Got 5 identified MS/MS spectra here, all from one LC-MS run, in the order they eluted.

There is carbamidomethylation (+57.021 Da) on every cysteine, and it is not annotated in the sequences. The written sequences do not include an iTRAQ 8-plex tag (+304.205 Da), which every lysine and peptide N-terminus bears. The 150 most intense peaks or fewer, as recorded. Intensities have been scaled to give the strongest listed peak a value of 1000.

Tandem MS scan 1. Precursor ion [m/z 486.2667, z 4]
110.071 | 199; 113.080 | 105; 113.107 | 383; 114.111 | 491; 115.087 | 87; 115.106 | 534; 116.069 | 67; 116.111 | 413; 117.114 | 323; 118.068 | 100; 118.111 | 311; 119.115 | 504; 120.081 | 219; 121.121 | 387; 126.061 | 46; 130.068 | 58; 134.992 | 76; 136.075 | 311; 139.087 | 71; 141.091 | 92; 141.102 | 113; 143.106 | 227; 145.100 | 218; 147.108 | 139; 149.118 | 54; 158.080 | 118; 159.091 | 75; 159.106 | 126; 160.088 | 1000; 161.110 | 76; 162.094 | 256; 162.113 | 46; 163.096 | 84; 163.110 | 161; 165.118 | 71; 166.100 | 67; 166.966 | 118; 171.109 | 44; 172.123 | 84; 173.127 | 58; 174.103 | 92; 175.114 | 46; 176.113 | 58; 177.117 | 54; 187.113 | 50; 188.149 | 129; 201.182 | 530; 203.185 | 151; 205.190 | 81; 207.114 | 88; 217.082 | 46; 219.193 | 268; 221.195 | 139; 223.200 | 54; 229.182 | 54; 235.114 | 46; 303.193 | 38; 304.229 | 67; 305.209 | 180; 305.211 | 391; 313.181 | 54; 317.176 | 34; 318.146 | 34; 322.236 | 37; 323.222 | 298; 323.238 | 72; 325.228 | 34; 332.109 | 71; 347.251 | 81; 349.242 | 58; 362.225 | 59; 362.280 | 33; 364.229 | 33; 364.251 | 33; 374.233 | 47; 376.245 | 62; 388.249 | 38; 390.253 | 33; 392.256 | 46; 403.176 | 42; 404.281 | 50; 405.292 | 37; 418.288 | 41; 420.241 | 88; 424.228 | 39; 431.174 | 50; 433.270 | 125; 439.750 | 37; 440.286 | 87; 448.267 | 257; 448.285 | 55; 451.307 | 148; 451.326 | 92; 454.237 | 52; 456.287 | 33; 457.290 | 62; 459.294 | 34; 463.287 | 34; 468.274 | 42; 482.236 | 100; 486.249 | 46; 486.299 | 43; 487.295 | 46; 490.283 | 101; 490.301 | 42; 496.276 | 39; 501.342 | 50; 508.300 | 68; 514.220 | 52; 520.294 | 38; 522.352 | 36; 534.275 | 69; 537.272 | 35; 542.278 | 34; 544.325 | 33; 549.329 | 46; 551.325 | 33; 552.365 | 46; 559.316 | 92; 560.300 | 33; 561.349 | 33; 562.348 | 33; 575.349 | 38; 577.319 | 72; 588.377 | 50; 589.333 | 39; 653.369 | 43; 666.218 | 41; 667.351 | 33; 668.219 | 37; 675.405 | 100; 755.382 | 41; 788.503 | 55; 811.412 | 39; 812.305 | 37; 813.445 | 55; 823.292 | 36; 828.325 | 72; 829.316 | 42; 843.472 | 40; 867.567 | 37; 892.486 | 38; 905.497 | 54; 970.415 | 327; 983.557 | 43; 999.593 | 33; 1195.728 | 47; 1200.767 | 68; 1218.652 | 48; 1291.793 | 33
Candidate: QGSFSEDVISHK
Reliability: fairly high
Matched intensity: 30% | Backbone bonds with an ion: 9 of 11
Annotated peaks: 451.326: y1; 588.377: y2; 675.405: y3; 788.503: y4; 1218.652: y8; 755.382: y11++; 433.270: b1; 490.301: b2; 577.319: b3; 811.412: b5; 559.316: b3-H2O; 560.300: b3-NH3; 549.329: a3; 110.071: immonium H; 305.211: cleaved tag; 113.107: reporter; 114.111: reporter; 115.106: reporter; 116.111: reporter; 117.114: reporter; 118.111: reporter; 119.115: reporter; 121.121: reporter

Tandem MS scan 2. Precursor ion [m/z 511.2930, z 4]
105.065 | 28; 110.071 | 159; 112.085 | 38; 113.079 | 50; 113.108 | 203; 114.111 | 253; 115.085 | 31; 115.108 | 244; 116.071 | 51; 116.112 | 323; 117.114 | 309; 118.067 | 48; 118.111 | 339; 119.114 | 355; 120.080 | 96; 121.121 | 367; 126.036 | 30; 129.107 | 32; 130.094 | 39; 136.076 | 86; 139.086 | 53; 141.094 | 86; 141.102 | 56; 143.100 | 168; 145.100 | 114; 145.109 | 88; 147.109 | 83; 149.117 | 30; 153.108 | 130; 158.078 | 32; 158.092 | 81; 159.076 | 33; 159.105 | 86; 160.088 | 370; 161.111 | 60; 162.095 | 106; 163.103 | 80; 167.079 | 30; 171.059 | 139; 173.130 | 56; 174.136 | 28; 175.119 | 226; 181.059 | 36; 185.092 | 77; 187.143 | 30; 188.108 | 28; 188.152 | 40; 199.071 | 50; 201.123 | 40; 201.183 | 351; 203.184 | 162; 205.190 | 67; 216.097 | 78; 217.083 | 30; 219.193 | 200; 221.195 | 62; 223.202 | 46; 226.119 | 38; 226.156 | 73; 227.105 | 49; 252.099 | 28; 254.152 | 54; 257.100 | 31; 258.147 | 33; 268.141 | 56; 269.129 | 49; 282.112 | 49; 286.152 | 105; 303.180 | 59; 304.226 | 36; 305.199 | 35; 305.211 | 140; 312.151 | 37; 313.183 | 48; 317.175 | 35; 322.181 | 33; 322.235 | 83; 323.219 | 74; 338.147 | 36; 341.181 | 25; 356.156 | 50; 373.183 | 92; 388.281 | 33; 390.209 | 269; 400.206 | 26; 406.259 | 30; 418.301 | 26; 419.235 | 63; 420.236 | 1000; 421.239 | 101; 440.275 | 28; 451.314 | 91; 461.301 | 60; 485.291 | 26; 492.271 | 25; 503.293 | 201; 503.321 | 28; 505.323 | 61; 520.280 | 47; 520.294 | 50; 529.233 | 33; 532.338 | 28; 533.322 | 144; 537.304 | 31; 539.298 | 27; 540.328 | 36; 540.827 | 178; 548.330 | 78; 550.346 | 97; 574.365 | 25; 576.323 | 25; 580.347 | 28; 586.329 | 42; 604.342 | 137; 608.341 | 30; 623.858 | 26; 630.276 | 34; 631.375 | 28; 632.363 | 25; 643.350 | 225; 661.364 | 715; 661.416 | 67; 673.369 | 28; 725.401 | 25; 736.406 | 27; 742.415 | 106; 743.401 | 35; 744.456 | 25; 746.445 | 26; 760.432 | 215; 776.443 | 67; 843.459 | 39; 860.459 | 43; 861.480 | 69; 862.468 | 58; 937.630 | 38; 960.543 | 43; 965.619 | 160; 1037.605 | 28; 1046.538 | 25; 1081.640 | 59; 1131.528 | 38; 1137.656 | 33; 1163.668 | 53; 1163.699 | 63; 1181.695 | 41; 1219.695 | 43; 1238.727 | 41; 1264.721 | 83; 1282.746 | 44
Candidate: DIKDTTVGTLSQR
Reliability: high
Matched intensity: 56% | Backbone bonds with an ion: 12 of 12
Annotated peaks: 175.119: y1; 303.180: y2; 390.209: y3; 503.293: y4; 604.342: y5; 661.364: y6; 760.432: y7; 861.480: y8; 420.236: b1; 533.322: b2; 965.619: b3; 540.827: b4++; 1181.695: b5; 1282.746: b6; 158.092: y1-NH3; 286.152: y2-NH3; 373.183: y3-NH3; 485.291: y4-H2O; 586.329: y5-H2O; 643.350: y6-H2O; 322.181: y6-H2O++; 742.415: y7-H2O; 743.401: y7-NH3; 843.459: y8-H2O; 1163.699: b5-H2O; 1264.721: b6-H2O; 505.323: a2; 937.630: a3; 159.076: int(GT); 173.130: int(TV-CO); 199.071: int(DT-H2O); 201.123: int(TV); 216.097: int(SQ); 217.083: int(DT); 548.330: int(KD); 661.416: int(IKD); 112.085: immonium R-NH3; 305.211: cleaved tag; 113.108: reporter; 114.111: reporter; 115.108: reporter; 116.112: reporter; 117.114: reporter; 118.111: reporter; 119.114: reporter; 121.121: reporter; 421.239: b1 iso1

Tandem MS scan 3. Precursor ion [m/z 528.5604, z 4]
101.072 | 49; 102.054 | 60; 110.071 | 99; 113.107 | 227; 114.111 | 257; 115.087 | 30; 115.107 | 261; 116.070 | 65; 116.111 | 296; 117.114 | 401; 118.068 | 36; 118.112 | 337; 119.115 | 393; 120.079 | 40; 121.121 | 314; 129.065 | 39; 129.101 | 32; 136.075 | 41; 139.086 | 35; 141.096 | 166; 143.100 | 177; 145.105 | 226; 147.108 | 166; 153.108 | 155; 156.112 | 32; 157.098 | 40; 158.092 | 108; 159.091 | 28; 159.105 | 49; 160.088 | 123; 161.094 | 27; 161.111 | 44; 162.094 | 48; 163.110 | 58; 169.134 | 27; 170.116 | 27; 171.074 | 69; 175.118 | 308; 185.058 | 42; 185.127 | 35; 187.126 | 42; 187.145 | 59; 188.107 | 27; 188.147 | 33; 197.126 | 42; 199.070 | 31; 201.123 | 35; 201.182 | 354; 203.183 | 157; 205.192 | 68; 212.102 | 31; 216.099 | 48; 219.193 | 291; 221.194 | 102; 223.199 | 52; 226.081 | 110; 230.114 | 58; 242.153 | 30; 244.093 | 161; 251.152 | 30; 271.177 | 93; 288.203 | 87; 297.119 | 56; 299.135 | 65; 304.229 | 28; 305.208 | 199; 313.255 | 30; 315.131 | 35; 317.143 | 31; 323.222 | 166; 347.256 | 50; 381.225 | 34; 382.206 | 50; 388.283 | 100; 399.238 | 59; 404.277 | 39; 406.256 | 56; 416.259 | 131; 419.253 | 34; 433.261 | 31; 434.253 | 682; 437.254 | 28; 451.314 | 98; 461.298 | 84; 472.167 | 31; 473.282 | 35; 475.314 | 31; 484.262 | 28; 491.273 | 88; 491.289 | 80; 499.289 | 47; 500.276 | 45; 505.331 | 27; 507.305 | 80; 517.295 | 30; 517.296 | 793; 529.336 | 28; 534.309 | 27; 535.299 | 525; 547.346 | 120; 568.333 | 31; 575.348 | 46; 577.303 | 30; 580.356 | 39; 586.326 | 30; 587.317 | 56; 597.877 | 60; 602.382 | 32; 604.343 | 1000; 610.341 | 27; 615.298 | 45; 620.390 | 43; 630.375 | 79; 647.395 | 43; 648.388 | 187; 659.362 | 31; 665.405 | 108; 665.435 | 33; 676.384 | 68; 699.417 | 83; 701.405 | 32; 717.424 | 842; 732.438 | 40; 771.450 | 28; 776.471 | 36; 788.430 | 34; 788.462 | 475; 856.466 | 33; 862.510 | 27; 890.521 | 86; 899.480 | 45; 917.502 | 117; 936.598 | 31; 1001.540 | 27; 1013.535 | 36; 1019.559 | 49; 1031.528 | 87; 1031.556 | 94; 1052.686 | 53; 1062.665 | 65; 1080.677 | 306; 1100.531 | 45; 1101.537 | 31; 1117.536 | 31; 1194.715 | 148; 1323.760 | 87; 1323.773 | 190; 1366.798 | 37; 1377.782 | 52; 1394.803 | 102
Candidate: ETLKNEALSTQLR
Reliability: high
Matched intensity: 64% | Backbone bonds with an ion: 11 of 12
Annotated peaks: 175.118: y1; 288.203: y2; 416.259: y3; 604.343: y5; 717.424: y6; 788.462: y7; 917.502: y8; 1031.556: y9; 732.438: y10++; 434.253: b1; 535.299: b2; 648.388: b3; 1080.677: b4; 1194.715: b5; 597.877: b5++; 1323.773: b6; 1394.803: b7; 158.092: y1-NH3; 271.177: y2-NH3; 399.238: y3-NH3; 499.289: y4-H2O; 500.276: y4-NH3; 586.326: y5-H2O; 587.317: y5-NH3; 699.417: y6-H2O; 771.450: y7-NH3; 899.480: y8-H2O; 1013.535: y9-H2O; 517.296: b2-H2O; 630.375: b3-H2O; 1062.665: b4-H2O; 1377.782: b7-NH3; 406.256: a1; 507.305: a2; 620.390: a3; 1052.686: a4; 185.127: int(AL); 201.123: int(LS); 212.102: int(TQ-H2O); 216.099: int(NE-CO); 226.081: int(NE-H2O); 230.114: int(TQ); 244.093: int(NE); 297.119: int(NEA-H2O); 299.135: int(STQ-H2O); 315.131: int(NEA); 317.143: int(STQ); 547.346: int(KN); 101.072: immonium Q; 102.054: immonium E; 113.107: reporter; 114.111: reporter; 115.107: reporter; 116.111: reporter; 117.114: reporter; 118.112: reporter; 119.115: reporter; 121.121: reporter

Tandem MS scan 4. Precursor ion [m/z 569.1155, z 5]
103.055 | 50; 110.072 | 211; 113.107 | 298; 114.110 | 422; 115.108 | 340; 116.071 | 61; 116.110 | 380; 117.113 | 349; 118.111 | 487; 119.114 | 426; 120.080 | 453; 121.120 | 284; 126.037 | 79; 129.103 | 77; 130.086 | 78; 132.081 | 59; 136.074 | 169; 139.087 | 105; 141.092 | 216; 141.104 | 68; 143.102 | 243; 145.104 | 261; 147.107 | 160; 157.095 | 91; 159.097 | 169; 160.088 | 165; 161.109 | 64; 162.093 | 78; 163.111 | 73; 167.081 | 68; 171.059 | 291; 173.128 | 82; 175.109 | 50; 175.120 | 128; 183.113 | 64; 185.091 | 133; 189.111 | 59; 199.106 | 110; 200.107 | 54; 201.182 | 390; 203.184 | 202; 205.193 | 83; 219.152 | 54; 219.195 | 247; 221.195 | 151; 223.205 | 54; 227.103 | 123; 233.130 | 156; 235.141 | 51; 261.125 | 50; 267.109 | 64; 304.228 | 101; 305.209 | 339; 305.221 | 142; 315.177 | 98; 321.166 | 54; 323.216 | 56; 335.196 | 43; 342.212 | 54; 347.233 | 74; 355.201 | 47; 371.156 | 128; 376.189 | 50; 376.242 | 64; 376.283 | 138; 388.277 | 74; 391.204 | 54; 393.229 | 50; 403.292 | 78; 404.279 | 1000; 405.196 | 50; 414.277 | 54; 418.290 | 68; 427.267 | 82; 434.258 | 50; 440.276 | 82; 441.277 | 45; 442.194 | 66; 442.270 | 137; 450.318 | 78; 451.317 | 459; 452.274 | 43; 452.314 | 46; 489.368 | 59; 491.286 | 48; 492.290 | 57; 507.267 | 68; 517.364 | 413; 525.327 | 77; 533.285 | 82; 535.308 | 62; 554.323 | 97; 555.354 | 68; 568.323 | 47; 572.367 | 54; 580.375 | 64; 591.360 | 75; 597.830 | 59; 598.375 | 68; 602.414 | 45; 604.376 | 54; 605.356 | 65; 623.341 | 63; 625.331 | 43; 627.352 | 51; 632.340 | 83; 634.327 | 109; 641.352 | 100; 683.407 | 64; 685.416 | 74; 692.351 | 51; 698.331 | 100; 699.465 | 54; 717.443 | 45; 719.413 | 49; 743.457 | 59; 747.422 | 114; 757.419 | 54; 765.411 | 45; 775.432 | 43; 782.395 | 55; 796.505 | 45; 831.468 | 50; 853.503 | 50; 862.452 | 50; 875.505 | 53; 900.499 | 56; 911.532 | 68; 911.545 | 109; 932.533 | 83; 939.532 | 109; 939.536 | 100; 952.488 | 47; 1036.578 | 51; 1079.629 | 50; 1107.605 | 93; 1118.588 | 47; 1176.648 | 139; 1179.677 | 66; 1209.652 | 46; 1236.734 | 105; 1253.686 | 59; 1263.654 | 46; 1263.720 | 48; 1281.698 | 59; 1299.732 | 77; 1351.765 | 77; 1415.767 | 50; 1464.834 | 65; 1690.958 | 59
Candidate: FRPSFPASSPYVTTVGGTSFK
Reliability: fairly high
Matched intensity: 32% | Backbone bonds with an ion: 10 of 20
Annotated peaks: 451.317: y1; 598.375: y2; 685.416: y3; 900.499: y6; 452.274: b1; 939.536: b5; 1036.578: b6; 1107.605: b7; 554.323: b7++; 597.830: b8++; 1281.698: b9; 641.352: b9++; 491.286: y7-H2O++; 591.360: b2-NH3; 775.432: b4-NH3; 1176.648: b8-H2O; 1263.654: b9-H2O; 632.340: b9-H2O++; 862.452: b13-H2O++; 580.375: a2; 911.532: a5; 1079.629: a7; 1253.686: a9; 136.074: immonium Y; 305.209: cleaved tag; 113.107: reporter; 114.110: reporter; 115.108: reporter; 116.110: reporter; 117.113: reporter; 118.111: reporter; 119.114: reporter; 121.120: reporter

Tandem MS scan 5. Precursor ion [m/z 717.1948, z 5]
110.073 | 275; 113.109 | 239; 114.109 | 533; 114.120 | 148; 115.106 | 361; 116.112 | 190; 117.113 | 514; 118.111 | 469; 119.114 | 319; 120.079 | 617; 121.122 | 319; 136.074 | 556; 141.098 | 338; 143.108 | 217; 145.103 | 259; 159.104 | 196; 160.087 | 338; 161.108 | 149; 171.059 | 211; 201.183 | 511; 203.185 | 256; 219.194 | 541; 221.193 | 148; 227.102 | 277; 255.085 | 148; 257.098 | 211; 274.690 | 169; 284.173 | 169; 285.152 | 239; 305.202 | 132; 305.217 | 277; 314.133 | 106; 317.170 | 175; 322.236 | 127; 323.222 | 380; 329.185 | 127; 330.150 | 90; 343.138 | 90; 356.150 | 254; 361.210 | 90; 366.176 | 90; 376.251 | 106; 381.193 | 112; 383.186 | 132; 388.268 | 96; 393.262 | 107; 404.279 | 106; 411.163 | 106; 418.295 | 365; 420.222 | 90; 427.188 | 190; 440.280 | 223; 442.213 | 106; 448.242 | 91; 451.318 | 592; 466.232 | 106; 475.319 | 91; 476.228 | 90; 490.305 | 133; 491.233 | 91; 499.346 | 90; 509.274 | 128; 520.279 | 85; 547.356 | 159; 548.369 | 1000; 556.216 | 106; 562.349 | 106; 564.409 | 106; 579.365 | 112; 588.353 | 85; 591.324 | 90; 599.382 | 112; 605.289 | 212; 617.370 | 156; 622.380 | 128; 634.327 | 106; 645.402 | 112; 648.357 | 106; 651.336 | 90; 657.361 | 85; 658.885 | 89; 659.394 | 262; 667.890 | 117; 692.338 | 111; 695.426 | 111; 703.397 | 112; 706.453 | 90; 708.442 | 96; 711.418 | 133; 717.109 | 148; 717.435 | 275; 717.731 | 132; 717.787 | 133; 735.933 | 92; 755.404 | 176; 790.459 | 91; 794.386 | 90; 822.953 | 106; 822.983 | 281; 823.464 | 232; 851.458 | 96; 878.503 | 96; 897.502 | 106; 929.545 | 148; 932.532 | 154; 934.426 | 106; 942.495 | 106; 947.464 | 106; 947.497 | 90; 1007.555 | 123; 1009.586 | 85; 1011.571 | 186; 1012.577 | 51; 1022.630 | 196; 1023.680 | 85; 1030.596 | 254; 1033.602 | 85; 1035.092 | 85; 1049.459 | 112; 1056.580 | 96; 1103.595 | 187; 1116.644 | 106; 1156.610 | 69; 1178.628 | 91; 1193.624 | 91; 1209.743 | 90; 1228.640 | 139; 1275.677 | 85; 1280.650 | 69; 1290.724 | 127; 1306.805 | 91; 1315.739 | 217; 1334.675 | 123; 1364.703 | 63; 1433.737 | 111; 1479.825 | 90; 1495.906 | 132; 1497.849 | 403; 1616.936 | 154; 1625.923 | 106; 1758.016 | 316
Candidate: LGKDPNTYFIVGTAMVYPEEAEPK
Reliability: fairly high
Matched intensity: 32% | Backbone bonds with an ion: 11 of 23
Annotated peaks: 451.318: y1; 548.369: y2; 274.690: y2++; 1103.595: y7; 1280.650: y20++; 418.295: b1; 475.319: b2; 1022.630: b4; 617.370: b6++; 667.890: b7++; 1497.849: b8; 822.953: b9++; 1758.016: b10; 659.394: y3-H2O; 658.885: b7-H2O++; 1479.825: b8-H2O; 1035.092: b14-NH3++; 491.233: int(MVYP); 136.074: immonium Y; 113.109: reporter; 114.109: reporter; 114.120: reporter; 115.106: reporter; 116.112: reporter; 117.113: reporter; 118.111: reporter; 119.114: reporter; 121.122: reporter

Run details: Sample: Mus musculus. Experimental condition: material: cultured fibroblast cells; time: 24 h treatment; medium: DMEM with 10% fetal bovine serum; mixed in run: normal NIH-3T3 and Ras-transformed NIH-3T3 cells treated with vehicle (DMSO), geldanamycin, PU-H71 or pochoxime A. Digest: trypsin. Instrument | TripleTOF 5600.